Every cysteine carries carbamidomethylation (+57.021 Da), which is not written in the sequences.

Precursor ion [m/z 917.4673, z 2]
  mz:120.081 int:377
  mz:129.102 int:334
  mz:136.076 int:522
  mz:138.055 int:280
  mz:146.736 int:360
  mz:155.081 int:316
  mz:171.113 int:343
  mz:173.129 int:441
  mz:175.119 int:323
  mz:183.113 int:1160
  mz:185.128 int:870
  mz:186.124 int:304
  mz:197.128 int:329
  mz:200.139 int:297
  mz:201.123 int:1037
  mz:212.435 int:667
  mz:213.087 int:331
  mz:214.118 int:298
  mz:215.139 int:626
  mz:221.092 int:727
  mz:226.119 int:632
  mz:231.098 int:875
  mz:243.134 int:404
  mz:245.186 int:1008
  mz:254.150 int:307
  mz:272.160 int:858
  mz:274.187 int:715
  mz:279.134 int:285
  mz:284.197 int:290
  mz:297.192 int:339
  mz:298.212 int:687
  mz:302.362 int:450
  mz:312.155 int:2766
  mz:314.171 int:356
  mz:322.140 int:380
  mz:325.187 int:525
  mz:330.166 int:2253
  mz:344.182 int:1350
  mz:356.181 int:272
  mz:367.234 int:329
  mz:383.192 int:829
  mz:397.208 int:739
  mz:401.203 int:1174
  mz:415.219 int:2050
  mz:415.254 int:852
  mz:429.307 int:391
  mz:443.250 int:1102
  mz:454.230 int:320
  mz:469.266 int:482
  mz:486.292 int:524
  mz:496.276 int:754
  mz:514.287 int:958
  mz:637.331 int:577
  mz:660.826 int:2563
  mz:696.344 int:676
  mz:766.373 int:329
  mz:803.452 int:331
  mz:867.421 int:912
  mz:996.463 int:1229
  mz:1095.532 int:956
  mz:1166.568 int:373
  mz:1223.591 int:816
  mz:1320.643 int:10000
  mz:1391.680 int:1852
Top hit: VTEIAPGAVETEFSEVR, 99%
Formula: C80H128N20O29
Error: +2.4 ppm
Share of listed intensity explained: 78%
Backbone bonds with an ion: 13 of 16
Measured neutral mass: 1832.920 Da
Fragment assignments:
  mz:120.081 int:377 (imm(F))
  mz:129.102 int:334 (unassigned)
  mz:136.076 int:522 (unassigned)
  mz:138.055 int:280 (unassigned)
  mz:146.736 int:360 (unassigned)
  mz:155.081 int:316 (internal PG)
  mz:171.113 int:343 (internal AV)
  mz:173.129 int:441 (a2)
  mz:175.119 int:323 (y1)
  mz:183.113 int:1160 (b2-H2O)
  mz:185.128 int:870 (internal IA)
  mz:186.124 int:304 (unassigned)
  mz:197.128 int:329 (unassigned)
  mz:200.139 int:297 (unassigned)
  mz:201.123 int:1037 (b2)
  mz:212.435 int:667 (unassigned)
  mz:213.087 int:331 (internal TE-H2O)
  mz:214.118 int:298 (unassigned)
  mz:215.139 int:626 (internal EI-CO)
  mz:221.092 int:727 (unassigned)
  mz:226.119 int:632 (internal APG)
  mz:231.098 int:875 (internal TE)
  mz:243.134 int:404 (internal EI)
  mz:245.186 int:1008 (unassigned)
  mz:254.150 int:307 (unassigned)
  mz:272.160 int:858 (unassigned)
  mz:274.187 int:715 (y2)
  mz:279.134 int:285 (unassigned)
  mz:284.197 int:290 (unassigned)
  mz:297.192 int:339 (unassigned)
  mz:298.212 int:687 (unassigned)
  mz:302.362 int:450 (unassigned)
  mz:312.155 int:2766 (b3-H2O)
  mz:314.171 int:356 (internal EIA)
  mz:322.140 int:380 (unassigned)
  mz:325.187 int:525 (internal PGAV)
  mz:330.166 int:2253 (b3)
  mz:344.182 int:1350 (internal TEI)
  mz:356.181 int:272 (unassigned)
  mz:367.234 int:329 (unassigned)
  mz:383.192 int:829 (unassigned)
  mz:397.208 int:739 (unassigned)
  mz:401.203 int:1174 (internal AVET)
  mz:415.219 int:2050 (internal TEIA)
  mz:415.254 int:852 (a4)
  mz:429.307 int:391 (unassigned)
  mz:443.250 int:1102 (b4)
  mz:454.230 int:320 (internal PGAVE)
  mz:469.266 int:482 (unassigned)
  mz:486.292 int:524 (a5)
  mz:496.276 int:754 (b5-H2O)
  mz:514.287 int:958 (b5)
  mz:637.331 int:577 (y5)
  mz:660.826 int:2563 (y12++)
  mz:696.344 int:676 (y13++)
  mz:766.373 int:329 (y6)
  mz:803.452 int:331 (unassigned)
  mz:867.421 int:912 (y7)
  mz:996.463 int:1229 (y8)
  mz:1095.532 int:956 (y9)
  mz:1166.568 int:373 (y10)
  mz:1223.591 int:816 (y11)
  mz:1320.643 int:10000 (y12)
  mz:1391.680 int:1852 (y13)

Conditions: The biological source of the sample is Legionella pneumophila. The proteins had been digested by trypsin. Fragmentation by HCD; spectra measured on Q Exactive.